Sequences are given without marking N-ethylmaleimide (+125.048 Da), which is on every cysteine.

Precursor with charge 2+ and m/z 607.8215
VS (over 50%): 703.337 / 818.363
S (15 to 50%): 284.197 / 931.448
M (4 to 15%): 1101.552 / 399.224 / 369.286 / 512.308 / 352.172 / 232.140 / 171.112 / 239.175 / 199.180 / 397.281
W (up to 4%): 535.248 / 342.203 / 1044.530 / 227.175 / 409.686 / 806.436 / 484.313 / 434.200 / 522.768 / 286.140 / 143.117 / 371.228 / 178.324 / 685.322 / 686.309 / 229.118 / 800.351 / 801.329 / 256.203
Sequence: IGLIDPATSDGR (prob. 0.99)
Modified residues: none | Formula: C51H87N15O19 | Calculated monoisotopic mass: 1213.6303 Da | Intensity explained: 96% | Bond coverage: 8 of 11 | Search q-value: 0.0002 | Measured neutral mass: 1213.628 Da | Order taken from the database: P6-A7, S9-D10, G11-R12
Assignments:
703.337: y7
818.363: y8
284.197: b3
931.448: y9
1101.552: y11
399.224: GLID internal
369.286: a4
512.308: b5
352.172: y7++
232.140: y2
171.112: b2
199.180: LI-CO internal
397.281: b4
535.248: y5
342.203: LID internal
1044.530: y10
227.175: LI internal
409.686: y8++
484.313: a5
434.200: y4
522.768: y10++
143.117: a2
685.322: y7-H2O
686.309: y7-NH3
229.118: ID internal
800.351: y8-H2O
801.329: y8-NH3
256.203: a3

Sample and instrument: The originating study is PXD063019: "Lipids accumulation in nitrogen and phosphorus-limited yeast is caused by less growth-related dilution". The study's record names Yarrowia lipolytica and Rhodotorula toruloides. Experimental condition: strain: IFO0880; material: cells; method: label-free data-dependent acquisition, Orbitrap Fusion Lumos. The digest was prepared with trypsin. The peptide ions were fragmented by HCD.